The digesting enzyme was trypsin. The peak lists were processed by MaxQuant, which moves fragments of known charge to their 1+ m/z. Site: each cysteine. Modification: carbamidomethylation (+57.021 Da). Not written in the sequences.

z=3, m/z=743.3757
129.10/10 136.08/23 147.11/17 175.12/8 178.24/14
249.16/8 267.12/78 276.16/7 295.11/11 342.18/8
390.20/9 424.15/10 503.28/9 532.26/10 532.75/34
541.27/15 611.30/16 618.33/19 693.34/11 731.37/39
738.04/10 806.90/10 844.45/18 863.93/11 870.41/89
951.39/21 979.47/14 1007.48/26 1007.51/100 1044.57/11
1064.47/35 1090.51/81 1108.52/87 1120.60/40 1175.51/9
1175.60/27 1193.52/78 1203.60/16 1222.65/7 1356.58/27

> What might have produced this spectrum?
[+42.0106]-TMDIRPNHTIYINNLNEK
ID confidence: 0.99

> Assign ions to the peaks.
m/z 1007.51: y8
m/z 870.41: b7
m/z 1108.52: b9
m/z 1090.51: b9-H2O
m/z 1120.60: y9
m/z 731.37: y6
m/z 1007.48: b8
m/z 136.08: imm. Y
m/z 844.45: y7
m/z 147.11: y1
m/z 611.30: b10++
m/z 1203.60: b10-H2O
m/z 979.47: a8
m/z 129.10: y1-H2O
m/z 390.20: y3
m/z 503.28: y4
m/z 342.18: internal-INN
m/z 276.16: y2